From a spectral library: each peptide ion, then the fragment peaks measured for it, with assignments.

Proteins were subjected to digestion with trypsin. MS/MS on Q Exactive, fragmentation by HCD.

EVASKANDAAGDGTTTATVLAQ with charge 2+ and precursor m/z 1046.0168
#1 147.077; 47 y1
#2 201.088; 5 y2-NH3
#3 201.124; 18 a2
#4 216.135; 8 SK internal
#5 218.114; 42 y2
#6 229.119; 5 b2
#7 256.129; 12
#8 300.156; 9 b3
#9 331.198; 15 y3
#10 357.179; 5
#11 586.324; 5 b6
#12 635.286; 8 b14-H2O(2+)
#13 658.313; 9
#14 669.290; 5
#15 676.810; 10
#16 685.819; 12 b15-H2O(2+)
#17 700.365; 5 b7
#18 718.328; 9
#19 727.331; 17
#20 736.339; 16 b16-H2O(2+)
#21 771.854; 9 b17-H2O(2+)
#22 804.371; 13
#23 813.377; 13
#24 815.389; 14 b8
#25 822.387; 20 b18-H2O(2+)
#26 822.875; 19 b18-NH3(2+)
#27 831.383; 8 b18(2+)
#28 863.402; 8
#29 886.427; 10 b9
#30 900.465; 5
#31 939.441; 10
#32 957.472; 18 b10
#33 958.458; 9
#34 973.513; 10
#35 996.503; 20
#36 1032.591; 100
#37 1056.565; 12
#38 1129.514; 16 b12
#39 1287.573; 15 b14
#40 1388.625; 8 b15
Conf.: near certain